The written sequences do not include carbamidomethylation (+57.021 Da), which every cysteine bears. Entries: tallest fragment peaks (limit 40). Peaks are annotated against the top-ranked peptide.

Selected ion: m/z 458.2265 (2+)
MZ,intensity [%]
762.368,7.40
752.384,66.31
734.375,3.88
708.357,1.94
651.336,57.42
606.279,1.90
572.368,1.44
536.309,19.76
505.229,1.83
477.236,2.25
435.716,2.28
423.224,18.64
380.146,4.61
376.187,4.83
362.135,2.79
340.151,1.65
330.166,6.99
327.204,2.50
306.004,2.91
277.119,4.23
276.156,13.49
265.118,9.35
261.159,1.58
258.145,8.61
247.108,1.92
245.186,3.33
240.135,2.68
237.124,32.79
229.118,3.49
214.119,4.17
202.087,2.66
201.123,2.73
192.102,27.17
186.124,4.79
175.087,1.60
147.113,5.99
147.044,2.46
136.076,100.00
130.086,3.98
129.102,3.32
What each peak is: 147.113 [y1 +K], 276.156 [y2 +E], 423.224 [y3 +F], 536.309 [y4 +L], 651.336 [y5 +D], 752.384 [y6 +T], 265.118 [b2 +YT], 380.146 [b3 +D], 129.102 [y1-H2O], 130.086 [y1-NH3], 258.145 [y2-H2O], 734.375 [y6-H2O], 247.108 [b2-H2O], 362.135 [b3-H2O], 237.124 [a2], 201.123 [internal DL-CO], 229.118 [internal DL], 261.159 [internal LF], 277.119 [internal FE], 330.166 [internal TDL], 376.187 [internal DLF], 477.236 [internal TDLF], 505.229 [internal DLFE], 136.076 [immonium Y]
Match: YTDLFEK
ID confidence: near certain, 99%
Elemental formula: C43H62N8O14 | Theoretical neutral mass: 914.4385 Da | Precursor mass error: -0.1 ppm | Share of listed intensity explained: 84% | Bonds covered: 6 of 6 | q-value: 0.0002 | Protein: Conserved domain protein (cbdbA1024, A0A916KMN4) | Measured neutral mass: 914.438 Da | Residues whose order the peaks leave open: none

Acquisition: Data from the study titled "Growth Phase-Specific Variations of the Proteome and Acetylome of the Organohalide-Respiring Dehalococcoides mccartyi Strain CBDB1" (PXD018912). Biological source: Dehalococcoides mccartyi CBDB1. The sample: strain: CBDB1; material: cells; medium: carbonate-buffered synthetic medium with acetate, hydrogen and 1,2,3-trichlorobenzene. Digestion protease: trypsin.